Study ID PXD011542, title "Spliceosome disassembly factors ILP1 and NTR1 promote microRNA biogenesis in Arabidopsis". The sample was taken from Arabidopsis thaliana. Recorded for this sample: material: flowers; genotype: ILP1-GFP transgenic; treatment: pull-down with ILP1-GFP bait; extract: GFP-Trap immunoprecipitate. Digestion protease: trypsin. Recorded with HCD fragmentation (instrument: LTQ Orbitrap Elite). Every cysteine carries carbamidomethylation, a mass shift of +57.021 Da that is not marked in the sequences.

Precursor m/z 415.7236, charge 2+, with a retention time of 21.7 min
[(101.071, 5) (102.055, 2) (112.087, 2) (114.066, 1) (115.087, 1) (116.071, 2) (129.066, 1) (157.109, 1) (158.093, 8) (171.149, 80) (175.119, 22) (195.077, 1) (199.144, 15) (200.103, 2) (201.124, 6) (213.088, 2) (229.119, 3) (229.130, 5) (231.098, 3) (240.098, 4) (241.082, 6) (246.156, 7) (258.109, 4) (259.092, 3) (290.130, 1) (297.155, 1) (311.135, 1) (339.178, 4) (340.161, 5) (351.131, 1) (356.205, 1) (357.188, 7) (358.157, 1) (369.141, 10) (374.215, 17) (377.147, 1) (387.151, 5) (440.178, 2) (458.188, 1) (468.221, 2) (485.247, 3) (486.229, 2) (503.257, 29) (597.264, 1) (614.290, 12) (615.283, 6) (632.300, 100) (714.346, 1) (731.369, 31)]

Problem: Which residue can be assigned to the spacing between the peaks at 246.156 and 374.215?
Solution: Observed difference: 128.059. Matching residue: glutamine (Q). Residue mass: 128.059.

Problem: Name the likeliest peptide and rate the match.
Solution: VVEEQAR
Match confidence: 0.90
Close rivals: none

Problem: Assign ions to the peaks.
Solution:
- 101.071: imm Q
- 102.055: imm E
- 112.087: imm R-NH3
- 157.109: y1-H2O
- 158.093: y1-NH3
- 171.149: a2
- 175.119: y1
- 199.144: b2
- 200.103: internal QA
- 201.124: internal VE-CO
- 229.119: internal VE
- 229.130: y2-NH3
- 231.098: internal EE-CO
- 240.098: internal EQ-H2O
- 241.082: internal EE-H2O
- 246.156: y2
- 258.109: internal EQ
- 259.092: internal EE
- 356.205: y3-H2O
- 357.188: y3-NH3
- 369.141: internal EEQ-H2O
- 374.215: y3
- 387.151: internal EEQ
- 458.188: internal EEQA
- 485.247: y4-H2O
- 486.229: y4-NH3
- 503.257: y4
- 614.290: y5-H2O
- 632.300: y5
- 714.346: y6-NH3
- 731.369: y6

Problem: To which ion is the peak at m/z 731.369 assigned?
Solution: The ion y6 gives the peak at m/z 731.369; it corresponds to the last 6 residues (VEEQAR), charge 1+.

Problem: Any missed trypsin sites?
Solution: Zero missed sites.

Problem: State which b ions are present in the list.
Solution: b2.